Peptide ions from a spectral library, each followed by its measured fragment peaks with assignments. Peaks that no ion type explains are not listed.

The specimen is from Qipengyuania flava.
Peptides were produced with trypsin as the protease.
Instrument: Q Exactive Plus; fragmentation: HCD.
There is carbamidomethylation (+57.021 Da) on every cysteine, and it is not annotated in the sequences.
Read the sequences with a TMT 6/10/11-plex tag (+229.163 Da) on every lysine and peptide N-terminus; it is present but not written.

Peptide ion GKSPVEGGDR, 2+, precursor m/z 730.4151
112.087, 55 = imm R-NH3
158.093, 88 = y1-NH3
175.119, 1000 = y1
230.169, 347 = intact tag
287.191, 60 = b1
387.160, 24 = y4-NH3
404.187, 547 = y4
464.307, 38 = b5 2+
464.810, 42 = b5 2+ isotope
528.828, 32 = b6 2+
616.451, 27 = a2
643.357, 424 = b9 2+
644.448, 79 = b2
721.411, 577 = p-H2O 2+
721.905, 695 = p-NH3 2+
816.384, 110 = y8
1028.651, 40 = a6
1056.652, 246 = b6
1285.708, 521 = b9
Match confidence: highly likely

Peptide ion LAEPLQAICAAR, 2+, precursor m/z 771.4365
101.071, 99 = imm Q
175.119, 557 = y1
230.170, 1000 = intact tag
315.259, 288 = a1
339.203, 78 = internal PLQ
343.254, 479 = b1
414.289, 345 = b2
515.338, 199 = a3
543.333, 983 = b3
661.344, 101 = y6
753.473, 108 = b5
762.422, 112 = p-H2O 2+
789.402, 85 = y7
881.523, 114 = b6
952.568, 183 = b7
999.538, 747 = y9
1065.643, 79 = b8
1128.585, 186 = y10
1199.619, 384 = y11
1367.739, 89 = b11
Match confidence: almost certain

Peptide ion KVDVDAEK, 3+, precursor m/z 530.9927
230.170, 523 = intact tag
294.214, 61 = b1 2+
343.754, 52 = b2 2+
376.275, 184 = y1
401.264, 1000 = b3 2+
505.317, 162 = y2
508.313, 686 = b5 2+
524.986, 71 = p-H2O 3+
576.354, 375 = y3
608.352, 183 = b7 2+
691.375, 161 = y4
790.445, 269 = y5
905.476, 91 = y6
1004.540, 96 = y7
Match confidence: almost certain

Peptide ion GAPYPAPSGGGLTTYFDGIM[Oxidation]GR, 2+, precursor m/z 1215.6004
136.075, 28 = imm Y
169.097, 43 = internal AP
175.119, 61 = y1
230.170, 178 = intact tag
232.140, 56 = y2
233.128, 46 = internal PY-CO
259.196, 38 = a1
261.123, 70 = internal PY
287.191, 201 = b1
315.176, 38 = y3-CH4SO
330.233, 351 = a2
358.228, 692 = b2
429.213, 41 = internal APYP
455.280, 128 = b3
469.239, 29 = internal PSGGGL
485.282, 639 = y5-CH4SO
549.280, 345 = y5
590.348, 362 = a4
600.310, 28 = y6-CH4SO
618.344, 639 = b4
715.399, 38 = b5
758.438, 159 = a6
786.433, 335 = b6
790.888, 59 = y16-CH4SO 2+
811.374, 28 = y7
822.884, 31 = y16 2+
874.934, 48 = y18-CH4SO 2+
906.932, 47 = y18 2+
970.520, 28 = b8
1011.491, 25 = y9-CH4SO
1036.988, 25 = y20 2+
1183.602, 1000 = p-CH4SO 2+
1206.597, 33 = p-H2O 2+
1254.657, 35 = b12
1580.770, 173 = y16-CH4SO
1644.771, 60 = y16
1748.862, 173 = y18-CH4SO
1812.852, 55 = y18
1813.853, 68 = y18 isotope
1881.919, 118 = b17
2008.980, 81 = y20-CH4SO
Match confidence: almost certain